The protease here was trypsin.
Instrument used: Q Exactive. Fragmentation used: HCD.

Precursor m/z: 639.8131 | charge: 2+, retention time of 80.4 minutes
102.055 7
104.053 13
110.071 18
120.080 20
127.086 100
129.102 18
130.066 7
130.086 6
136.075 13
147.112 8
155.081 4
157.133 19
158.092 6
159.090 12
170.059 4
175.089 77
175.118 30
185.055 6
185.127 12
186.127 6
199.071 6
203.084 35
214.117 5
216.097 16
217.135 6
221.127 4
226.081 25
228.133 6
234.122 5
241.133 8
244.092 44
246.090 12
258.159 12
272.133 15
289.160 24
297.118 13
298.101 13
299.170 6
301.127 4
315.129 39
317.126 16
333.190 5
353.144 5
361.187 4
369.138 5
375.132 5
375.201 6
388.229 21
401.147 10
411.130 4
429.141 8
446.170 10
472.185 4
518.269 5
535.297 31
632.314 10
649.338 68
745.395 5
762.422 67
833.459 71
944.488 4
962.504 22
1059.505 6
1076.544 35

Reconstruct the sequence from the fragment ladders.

Precursor neutral mass is 1277.612 Da (m/z 639.8131, charge state 2+).

In the y series, reading runs from the C-terminus and begins at water plus a proton (19.018):
y1 175.118: +156.100 = R
y2 289.160: +114.042 = N
y3 388.229: +99.069 = V
y4 535.297: +147.068 = F
y5 649.338: +114.041 = N
y6 762.422: +113.084 = L/I
y7 833.459: +71.037 = A
y8 962.504: +129.045 = E
y9 1076.544: +114.040 = N
MH+ minus the last y ion: 202.07 = a gap, perhaps A + M, or D + S

Beginning at a proton (1.007), read the b ions from the N-terminus:
b2 203.084: +202.077 = a gap, perhaps A + M, or D + S, or T + T
b3 317.126: +114.042 = N
b4 446.170: +129.044 = E

What the steps support is (202.077 Da)NEALNFVNR; they leave the rest open. Read L as L or I.

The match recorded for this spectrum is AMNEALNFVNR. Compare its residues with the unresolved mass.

Gap 202.077 -> AM (202.078)
Calculated mass 1277.619 Da; observed 1277.612 Da.

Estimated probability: 0.99
Interpreted peaks:
175.118 → y1
289.160 → y2
388.229 → y3
535.297 → y4
649.338 → y5
762.422 → y6
833.459 → y7
962.504 → y8
1076.544 → y9
203.084 → b2
317.126 → b3
446.170 → b4
158.092 → y1-NH3
272.133 → y2-NH3
518.269 → y4-NH3
632.314 → y5-NH3
745.395 → y6-NH3
944.488 → y8-H2O
429.141 → b4-NH3
175.089 → a2
157.133 → int AL-CO
185.127 → int AL
214.117 → int VN
216.097 → int NE-CO
226.081 → int NE-H2O
228.133 → int LN
244.092 → int NE
246.090 → int MN
297.118 → int NEA-H2O
299.170 → int ALN
315.129 → int NEA
361.187 → int NFV
375.132 → int MNE
375.201 → int LNF
102.055 → immonium E
104.053 → immonium M
120.080 → immonium F